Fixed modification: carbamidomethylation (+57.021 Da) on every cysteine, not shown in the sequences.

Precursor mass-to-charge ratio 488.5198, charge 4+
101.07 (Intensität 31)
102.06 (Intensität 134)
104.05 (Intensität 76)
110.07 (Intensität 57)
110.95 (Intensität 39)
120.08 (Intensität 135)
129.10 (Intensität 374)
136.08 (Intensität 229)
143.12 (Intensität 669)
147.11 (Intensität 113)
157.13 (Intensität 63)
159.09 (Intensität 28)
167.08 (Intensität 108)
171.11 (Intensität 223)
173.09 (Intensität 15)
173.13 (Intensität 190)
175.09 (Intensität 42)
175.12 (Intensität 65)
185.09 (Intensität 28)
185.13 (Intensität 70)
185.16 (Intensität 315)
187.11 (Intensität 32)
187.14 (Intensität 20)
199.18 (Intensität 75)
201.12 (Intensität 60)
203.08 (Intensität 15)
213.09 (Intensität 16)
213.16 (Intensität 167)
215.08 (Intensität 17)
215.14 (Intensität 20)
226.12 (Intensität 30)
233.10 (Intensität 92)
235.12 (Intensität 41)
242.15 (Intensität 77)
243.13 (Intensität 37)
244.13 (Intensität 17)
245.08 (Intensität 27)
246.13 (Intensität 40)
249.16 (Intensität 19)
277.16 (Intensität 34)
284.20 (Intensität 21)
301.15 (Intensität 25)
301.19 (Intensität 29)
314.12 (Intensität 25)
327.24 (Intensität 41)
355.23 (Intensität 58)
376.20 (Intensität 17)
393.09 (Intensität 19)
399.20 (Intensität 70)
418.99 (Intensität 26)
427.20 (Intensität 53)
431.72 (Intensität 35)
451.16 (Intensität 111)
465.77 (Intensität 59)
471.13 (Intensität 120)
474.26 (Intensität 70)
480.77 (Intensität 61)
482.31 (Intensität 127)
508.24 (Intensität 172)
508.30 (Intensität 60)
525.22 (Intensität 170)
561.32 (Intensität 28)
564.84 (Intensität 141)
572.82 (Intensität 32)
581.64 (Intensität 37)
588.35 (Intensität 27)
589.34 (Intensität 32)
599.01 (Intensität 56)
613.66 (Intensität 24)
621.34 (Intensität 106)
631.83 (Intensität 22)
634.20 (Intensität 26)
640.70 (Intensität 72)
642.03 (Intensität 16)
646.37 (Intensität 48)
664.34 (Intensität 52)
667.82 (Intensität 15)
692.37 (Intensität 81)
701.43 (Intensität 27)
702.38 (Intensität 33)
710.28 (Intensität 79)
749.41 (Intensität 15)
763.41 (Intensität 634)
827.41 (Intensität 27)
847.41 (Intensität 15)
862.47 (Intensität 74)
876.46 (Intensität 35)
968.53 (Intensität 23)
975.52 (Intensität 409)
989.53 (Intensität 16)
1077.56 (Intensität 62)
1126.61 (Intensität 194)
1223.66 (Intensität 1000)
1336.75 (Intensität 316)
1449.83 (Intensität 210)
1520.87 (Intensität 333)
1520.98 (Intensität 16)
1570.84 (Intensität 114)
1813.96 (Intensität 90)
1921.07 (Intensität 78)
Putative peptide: GLEMALLPHLHEHNLVK, 99%
Matched intensity: 39%
Cleavages seen: 9 of 16
From protein: Conserved oligomeric Golgi complex subunit 7 (COG7, P83436)
Location: 327-343
Protein's organism: Homo sapiens
Order taken from the database: E3-M4, H9-L10, H11-V16
Annotated peaks: 1223.66 (y10) | 143.12 (a2) | 129.10 (y1-H2O) | 1520.87 (y13) | 1336.75 (y11) | 171.11 (b2) | 1449.83 (y12) | 1126.61 (y9) | 102.06 (imm(E)) | 147.11 (y1) | 104.05 (imm(M)) | 474.26 (y16 4+) | 110.07 (imm(H)) | 876.46 (y7)

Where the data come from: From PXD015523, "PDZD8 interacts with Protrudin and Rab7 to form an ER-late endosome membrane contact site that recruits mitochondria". The sample was obtained from Homo sapiens. Experimental condition: strain: HCT116; material: cells; treatment: DSP crosslinking; extract: immunoprecipitation, on-bead tryptic digest. Protease: trypsin. Run on Q Exactive Plus. Note that fragments of known charge are reported as if singly charged.